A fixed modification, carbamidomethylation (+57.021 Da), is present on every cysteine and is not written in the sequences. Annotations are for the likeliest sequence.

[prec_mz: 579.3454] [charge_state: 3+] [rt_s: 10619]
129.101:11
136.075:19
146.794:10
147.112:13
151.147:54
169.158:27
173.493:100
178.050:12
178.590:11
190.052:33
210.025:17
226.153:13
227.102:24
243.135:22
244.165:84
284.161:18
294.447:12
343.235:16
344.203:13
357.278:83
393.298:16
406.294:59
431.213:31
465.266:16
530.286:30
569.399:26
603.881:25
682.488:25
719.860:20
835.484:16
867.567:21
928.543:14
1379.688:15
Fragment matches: y1 +K = 147.112 | y2 +P = 244.165 | y3 +V = 343.235 | y5 +LL = 569.399 | y6 +L = 682.488 | y8 +NA = 867.567 | y11^2+ +PEI = 603.881 | b4 = 431.213 | b5 +V = 530.286 | y1-18 = 129.101 | y2-18 = 226.153 | b3-18 = 284.161
First choice: TSLEVPEINALLLVPK
Reliability: 99%
Mods: none; Elemental formula: C80H138N18O24; Mass error: +0.7 ppm; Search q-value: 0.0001; From protein: THO complex subunit 6 homolog (Thoc6, Q5U4D9); Location: 122-137; Species: Mus musculus; Precursor neutral mass: 1735.014 Da; Order not fixed by the main ion series: T1-E4, P6-I8, N9-A10

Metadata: The analysed material came from Mus musculus. Protease used: trypsin. For these measurements the instrument was Orbitrap Fusion Lumos and fragmentation was done by HCD.